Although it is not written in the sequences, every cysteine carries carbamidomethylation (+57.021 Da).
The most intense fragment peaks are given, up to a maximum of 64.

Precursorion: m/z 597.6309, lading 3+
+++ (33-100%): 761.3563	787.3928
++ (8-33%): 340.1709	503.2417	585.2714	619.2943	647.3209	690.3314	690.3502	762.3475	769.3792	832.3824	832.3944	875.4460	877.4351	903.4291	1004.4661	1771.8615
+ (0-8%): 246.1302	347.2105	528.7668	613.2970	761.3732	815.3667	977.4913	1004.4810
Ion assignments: 619.2943 = y7 | 690.3502 = y8 | 787.3928 = y9 | 647.3209 = b5 | 761.3563 = b7 | 832.3944 = b8 | 903.4291 = b9 | 1004.4810 = b10 | 769.3792 = y9-H2O | 815.3667 = b8-NH3 | 613.2970 = b13-H2O^2
Likeliest peptide: RFDIDGGAATPAASDAAGK
Confidence: good, 90%
Chemical formula: C75H119N23O28 | Theoretical neutral mass: 1789.8595 Da | Mass error: +6.3 ppm | Bond coverage: 7 of 18 | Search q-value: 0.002 | Neutral mass: 1789.871 Da

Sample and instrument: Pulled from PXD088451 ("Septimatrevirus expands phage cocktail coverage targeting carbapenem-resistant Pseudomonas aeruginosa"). The sample was digested using trypsin. The measurements were made on timsTOF HT.